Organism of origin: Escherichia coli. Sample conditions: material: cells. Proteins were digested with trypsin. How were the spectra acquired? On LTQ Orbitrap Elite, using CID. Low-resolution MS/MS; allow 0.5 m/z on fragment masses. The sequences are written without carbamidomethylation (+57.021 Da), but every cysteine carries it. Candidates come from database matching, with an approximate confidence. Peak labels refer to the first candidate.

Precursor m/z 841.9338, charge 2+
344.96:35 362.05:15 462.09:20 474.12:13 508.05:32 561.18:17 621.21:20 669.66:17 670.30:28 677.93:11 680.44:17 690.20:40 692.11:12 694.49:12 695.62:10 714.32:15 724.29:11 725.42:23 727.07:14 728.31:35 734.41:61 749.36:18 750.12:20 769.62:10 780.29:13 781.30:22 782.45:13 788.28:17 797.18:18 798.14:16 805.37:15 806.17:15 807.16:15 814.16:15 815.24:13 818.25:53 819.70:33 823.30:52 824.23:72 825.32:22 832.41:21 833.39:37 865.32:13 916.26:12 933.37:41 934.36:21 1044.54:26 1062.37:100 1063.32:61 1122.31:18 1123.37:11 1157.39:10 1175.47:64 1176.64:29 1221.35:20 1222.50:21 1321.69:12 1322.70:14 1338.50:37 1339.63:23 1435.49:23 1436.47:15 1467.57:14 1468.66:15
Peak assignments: 462.09 -> y4, 561.18 -> y5, 690.20 -> y6, 818.25 -> y7, 933.37 -> y8, 1062.37 -> y9, 1175.47 -> y10, 1338.50 -> y11, 669.66 -> y11 2+, 1467.57 -> y12, 734.41 -> y12 2+, 344.96 -> b3, 508.05 -> b4, 621.21 -> b5, 750.12 -> b6, 865.32 -> b7, 1122.31 -> b9, 1221.35 -> b10, 1435.49 -> b12, 934.36 -> y8 M+1, 1063.32 -> y9 M+1, 1123.37 -> b9 M+1, 1176.64 -> y10 M+1, 1339.63 -> y11 M+1, 1436.47 -> b12 M+1, 1468.66 -> y12 M+1
What it could be: {"SQEYIEDKEVTLTK": "firm"}
Elemental formula: C73H119N17O28; Bonds covered: 10 of 13; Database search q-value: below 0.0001; From protein: DNA translocase FtsK (ftsK, P46889); Location: 2-15; Species: Escherichia coli; Observed mass: 1681.853 Da; Order taken from the database: S1-Q2, T11-L12, T13-K14